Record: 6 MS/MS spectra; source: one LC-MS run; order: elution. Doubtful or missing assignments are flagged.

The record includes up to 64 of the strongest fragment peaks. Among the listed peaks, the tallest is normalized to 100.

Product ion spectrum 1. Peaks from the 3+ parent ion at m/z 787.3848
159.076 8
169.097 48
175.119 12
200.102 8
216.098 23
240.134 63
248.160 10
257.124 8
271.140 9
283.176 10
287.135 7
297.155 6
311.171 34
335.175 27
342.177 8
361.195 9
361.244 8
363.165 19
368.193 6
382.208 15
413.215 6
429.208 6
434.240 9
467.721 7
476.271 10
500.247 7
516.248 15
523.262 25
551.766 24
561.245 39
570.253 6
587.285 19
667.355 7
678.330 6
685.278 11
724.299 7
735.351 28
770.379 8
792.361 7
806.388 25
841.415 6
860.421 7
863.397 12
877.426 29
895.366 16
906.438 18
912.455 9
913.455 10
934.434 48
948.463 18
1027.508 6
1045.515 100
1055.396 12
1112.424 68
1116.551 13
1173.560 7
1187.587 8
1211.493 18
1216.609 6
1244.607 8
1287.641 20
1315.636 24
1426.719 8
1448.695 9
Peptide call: none found

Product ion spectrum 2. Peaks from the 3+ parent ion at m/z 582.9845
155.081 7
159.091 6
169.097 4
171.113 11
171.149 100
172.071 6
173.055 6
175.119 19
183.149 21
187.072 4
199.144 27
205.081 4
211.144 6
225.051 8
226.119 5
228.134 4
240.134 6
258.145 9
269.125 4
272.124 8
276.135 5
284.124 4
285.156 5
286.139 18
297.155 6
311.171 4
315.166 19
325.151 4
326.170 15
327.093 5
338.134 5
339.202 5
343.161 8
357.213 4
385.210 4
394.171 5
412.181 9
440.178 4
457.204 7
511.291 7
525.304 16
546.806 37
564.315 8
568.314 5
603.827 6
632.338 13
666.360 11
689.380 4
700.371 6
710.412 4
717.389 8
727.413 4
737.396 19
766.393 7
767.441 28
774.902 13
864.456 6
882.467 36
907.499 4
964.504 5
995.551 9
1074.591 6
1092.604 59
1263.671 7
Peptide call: VVDGLGNPIDGKGPIN[Ammonia-loss]AK, more likely than not, 75%; alternatively something unlisted, less likely, 25%
Peak labels:
ion	m/z
y_3	315.166
y_5	525.304
y_7	710.412
y_8	767.441
y_9	882.467
y_10	995.551
y_11	1092.604
y_11²⁺	546.806
y_12²⁺	603.827
y_13	1263.671
y_13²⁺	632.338
y_15²⁺	717.389
y_16²⁺	774.902
b_2	199.144
y_3-H2O	297.155
y_9-H2O	864.456
y_11-H2O	1074.591
y_16-NH3²⁺	766.393
a_2	171.149
internal GP	155.081
internal GL	171.113
internal GN	172.071
internal DG	173.055
internal PI-CO	183.149
internal PI	211.144
internal GLG	228.134
internal GNP	269.125
internal VDG	272.124
internal LGN	285.156
internal DGL	286.139
internal PID	326.170
internal DGLG	343.161
internal VDGL	385.210
internal PIDGK	511.291

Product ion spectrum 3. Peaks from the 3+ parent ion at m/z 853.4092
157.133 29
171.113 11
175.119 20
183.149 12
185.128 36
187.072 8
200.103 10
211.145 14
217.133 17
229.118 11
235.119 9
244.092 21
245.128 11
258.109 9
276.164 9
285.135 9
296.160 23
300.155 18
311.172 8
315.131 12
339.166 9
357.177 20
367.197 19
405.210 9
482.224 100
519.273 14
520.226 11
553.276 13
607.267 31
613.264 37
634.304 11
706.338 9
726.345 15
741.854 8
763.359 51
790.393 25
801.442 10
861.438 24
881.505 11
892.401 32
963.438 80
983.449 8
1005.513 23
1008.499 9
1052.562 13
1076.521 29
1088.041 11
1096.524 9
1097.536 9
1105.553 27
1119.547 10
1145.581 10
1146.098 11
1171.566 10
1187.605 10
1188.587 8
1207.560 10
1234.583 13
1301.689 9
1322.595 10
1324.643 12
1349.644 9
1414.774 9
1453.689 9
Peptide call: no reliable match

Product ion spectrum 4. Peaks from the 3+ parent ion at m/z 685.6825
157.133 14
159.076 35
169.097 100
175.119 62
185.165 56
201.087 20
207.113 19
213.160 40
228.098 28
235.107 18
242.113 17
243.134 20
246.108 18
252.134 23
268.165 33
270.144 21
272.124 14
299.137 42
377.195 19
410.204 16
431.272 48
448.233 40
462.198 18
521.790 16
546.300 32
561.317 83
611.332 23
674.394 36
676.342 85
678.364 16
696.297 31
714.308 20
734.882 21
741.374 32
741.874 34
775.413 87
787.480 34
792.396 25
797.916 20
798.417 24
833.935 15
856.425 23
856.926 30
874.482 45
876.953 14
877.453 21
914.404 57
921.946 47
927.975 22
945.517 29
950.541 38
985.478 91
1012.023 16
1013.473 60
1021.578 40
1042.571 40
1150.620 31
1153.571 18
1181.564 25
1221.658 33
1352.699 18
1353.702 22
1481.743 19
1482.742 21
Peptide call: VLMQDFTGVPAVVDLAAMR and a sodium ion in place of a proton (+21.982 Da), position not fixed by the fragments, highly likely, 90%
Peak labels:
ion	m/z
y_1	175.119
y_3	377.195
y_4	448.233
y_5	561.317
y_6	676.342
y_7	775.413
y_8	874.482
y_9	945.517
y_10	1042.571
y_10²⁺	521.790
y_15²⁺	792.396
y_16²⁺	856.425
y_17²⁺	921.946
b_2	213.160
b_8	914.404
b_9	1013.473
b_11	1181.564
a_2	185.165
a_9	985.478
a_11	1153.571
internal VPA	268.165
y_16²⁺ isotope	856.926

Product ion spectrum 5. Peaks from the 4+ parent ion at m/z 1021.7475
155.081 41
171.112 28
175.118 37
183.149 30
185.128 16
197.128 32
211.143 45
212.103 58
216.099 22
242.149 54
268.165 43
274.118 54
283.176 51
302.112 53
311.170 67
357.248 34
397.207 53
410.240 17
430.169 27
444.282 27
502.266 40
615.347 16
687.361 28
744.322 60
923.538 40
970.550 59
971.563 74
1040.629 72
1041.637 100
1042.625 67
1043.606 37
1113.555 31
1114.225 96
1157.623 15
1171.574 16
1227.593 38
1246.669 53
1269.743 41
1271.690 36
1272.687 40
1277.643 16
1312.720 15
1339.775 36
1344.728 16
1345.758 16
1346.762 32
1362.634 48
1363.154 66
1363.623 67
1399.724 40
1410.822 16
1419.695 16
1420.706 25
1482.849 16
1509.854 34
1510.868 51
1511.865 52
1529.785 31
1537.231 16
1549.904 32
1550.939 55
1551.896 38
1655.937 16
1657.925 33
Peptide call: DWQTNVPGIYAIGDVIEGPMLAHKAEDEGMAAAEQVAGK selected as M+2, about even, 50%; alternatively something unlisted, about even, 50%
Peak labels:
ion	m/z
y_27²⁺	1362.634
y_33³⁺	1113.555
b_2	302.112
b_3	430.169
b_6	744.322
b_11-H2O	1227.593
a_2	274.118

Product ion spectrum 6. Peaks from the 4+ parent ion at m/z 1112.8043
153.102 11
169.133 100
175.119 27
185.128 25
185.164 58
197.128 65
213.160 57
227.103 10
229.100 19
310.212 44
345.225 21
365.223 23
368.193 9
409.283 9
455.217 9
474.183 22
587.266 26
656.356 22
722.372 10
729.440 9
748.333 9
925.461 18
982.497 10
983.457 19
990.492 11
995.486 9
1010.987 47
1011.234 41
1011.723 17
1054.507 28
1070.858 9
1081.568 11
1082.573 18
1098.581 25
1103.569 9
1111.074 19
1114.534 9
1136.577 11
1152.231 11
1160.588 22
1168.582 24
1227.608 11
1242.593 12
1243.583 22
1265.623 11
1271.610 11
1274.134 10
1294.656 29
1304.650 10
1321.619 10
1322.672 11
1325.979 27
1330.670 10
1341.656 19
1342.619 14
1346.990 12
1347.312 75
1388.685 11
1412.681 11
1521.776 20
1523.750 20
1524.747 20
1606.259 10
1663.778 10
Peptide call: VLPVPMMNIINGGEHADNPIDIQ[Deamidated]EFM[Oxidation]IMPVAAEDIRDAVR, less likely, 35%; alternatively VLPVPMMNIINGGEHADNPIDIQ[Deamidated]EFMIM[Oxidation]PVAAEDIRDAVR, less likely, 30%; alternatively VLPVPMMNIINGGEHADNPIDIQEFM[Oxidation]IMPVAAEDIRDAVR selected as M+1, less likely, 10%; alternatively something unlisted, less likely, 25%
Peak labels, taking the likeliest candidate:
ion	m/z
y_1	175.119
y_3	345.225
y_6	729.440
y_6²⁺	365.223
y_12²⁺	656.356
y_16²⁺	925.461
y_18²⁺	1054.507
y_19²⁺	1111.074
y_20²⁺	1168.582
y_23²⁺	1330.670
y_33³⁺	1227.608
y_36³⁺	1347.312
y_38³⁺	1412.681
b_2	213.160
b_3	310.212
b_4	409.283
b_21²⁺	1114.534
y_12-NH3	1294.656
y_20-CH4SO²⁺	1136.577
a_2	185.164
internal PMMN	474.183
internal PMMNI	587.266

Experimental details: The study's record names Alteromonas macleodii and Ruegeria pomeroyi DSS-3. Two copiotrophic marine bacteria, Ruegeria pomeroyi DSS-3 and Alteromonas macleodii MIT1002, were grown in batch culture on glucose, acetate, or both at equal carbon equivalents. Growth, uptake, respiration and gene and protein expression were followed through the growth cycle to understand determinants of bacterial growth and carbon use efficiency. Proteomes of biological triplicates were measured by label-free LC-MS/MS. Sample conditions: strain: DSS-3; material: cells; medium: glucose + acetate. The protein sample was treated with trypsin for digestion. MS/MS acquired on Orbitrap Fusion.